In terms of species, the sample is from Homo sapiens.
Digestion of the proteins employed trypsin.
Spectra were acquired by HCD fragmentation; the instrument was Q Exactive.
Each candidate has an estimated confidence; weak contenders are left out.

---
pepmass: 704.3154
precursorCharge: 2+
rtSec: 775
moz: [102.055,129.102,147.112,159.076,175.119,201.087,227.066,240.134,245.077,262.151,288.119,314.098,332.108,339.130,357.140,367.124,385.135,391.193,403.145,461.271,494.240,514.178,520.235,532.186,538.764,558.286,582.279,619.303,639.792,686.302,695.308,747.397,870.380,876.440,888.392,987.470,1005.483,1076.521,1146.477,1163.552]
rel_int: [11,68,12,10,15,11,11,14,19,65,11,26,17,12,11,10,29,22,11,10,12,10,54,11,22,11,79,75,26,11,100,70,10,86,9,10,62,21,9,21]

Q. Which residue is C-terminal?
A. Residue: arginine (R).

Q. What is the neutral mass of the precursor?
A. (m/z − 1.00728) × 2 = 1406.616 Da.

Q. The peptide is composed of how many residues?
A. A total of 12 residues.

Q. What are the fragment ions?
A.
175.12,y1 +R
262.15,y2 +S
391.19,y3 +E
520.24,y4 +E
619.30,y5 +V
747.40,y6 +K
876.44,y7 +E
1005.48,y8 +E
1076.52,y9 +A
538.76,y9²⁺
1163.55,y10 +S
582.28,y10²⁺
639.79,y11²⁺ +D
245.08,b2 +ED
332.11,b3 +S
403.15,b4 +A
532.19,b5 +E
888.39,b8 +EKV
1146.48,b10 +EE
987.47,y8-H2O
494.24,y8-H2O²⁺
227.07,b2-H2O
314.10,b3-H2O
385.14,b4-H2O
514.18,b5-H2O
870.38,b8-H2O
102.06,a1
695.31,precursor-H2O²⁺
159.08,int. SA
201.09,int. AE
288.12,int. SAE

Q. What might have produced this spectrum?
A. EDSAEEKVEESR (99%)

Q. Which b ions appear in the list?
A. b2, b3, b4, b5, b8 and b10.